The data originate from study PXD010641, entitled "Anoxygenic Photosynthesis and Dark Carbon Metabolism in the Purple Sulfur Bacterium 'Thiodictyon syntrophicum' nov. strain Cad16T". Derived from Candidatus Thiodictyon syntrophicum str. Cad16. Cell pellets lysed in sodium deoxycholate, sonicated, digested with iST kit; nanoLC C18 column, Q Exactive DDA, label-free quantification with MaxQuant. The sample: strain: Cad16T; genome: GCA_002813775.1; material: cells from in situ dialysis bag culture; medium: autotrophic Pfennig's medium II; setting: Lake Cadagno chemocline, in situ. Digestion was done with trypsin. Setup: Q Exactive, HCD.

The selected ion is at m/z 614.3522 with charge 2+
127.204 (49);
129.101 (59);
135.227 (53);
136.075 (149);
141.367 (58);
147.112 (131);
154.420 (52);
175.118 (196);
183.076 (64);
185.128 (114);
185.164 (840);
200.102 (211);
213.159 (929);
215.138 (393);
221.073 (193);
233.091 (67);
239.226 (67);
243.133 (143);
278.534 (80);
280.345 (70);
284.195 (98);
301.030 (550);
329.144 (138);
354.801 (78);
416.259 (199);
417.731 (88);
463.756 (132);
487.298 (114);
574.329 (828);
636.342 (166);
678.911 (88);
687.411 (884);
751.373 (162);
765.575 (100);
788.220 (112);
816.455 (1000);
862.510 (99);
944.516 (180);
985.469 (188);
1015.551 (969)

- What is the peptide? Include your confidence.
  * VLAQEISAGAIR | 0.90

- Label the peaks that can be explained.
  y1 at 175.118, internal LA at 185.128, a2 at 185.164, internal AQ at 200.102, b2 at 213.159, internal EI-CO at 215.138, internal EI at 243.133, b3 at 284.195, internal AQE at 329.144, y4 at 416.259, y9-H2O++ at 463.756, y5 at 487.298, y6 at 574.329, y7 at 687.411, y8 at 816.455, y9 at 944.516, y10 at 1015.551

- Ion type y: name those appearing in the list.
  y1, y4, y5, y6, y7, y8, y9 and y10.

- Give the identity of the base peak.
  The signal at m/z 816.455 is annotated y8: the last 8 residues (EISAGAIR), charge 1+.

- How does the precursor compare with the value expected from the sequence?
  Computed m/z 614.3564, giving -6.9 ppm error.

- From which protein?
  Flagellar motor protein MotB (THSYN_24065, A0A2K8UDY6), residues 89 to 100.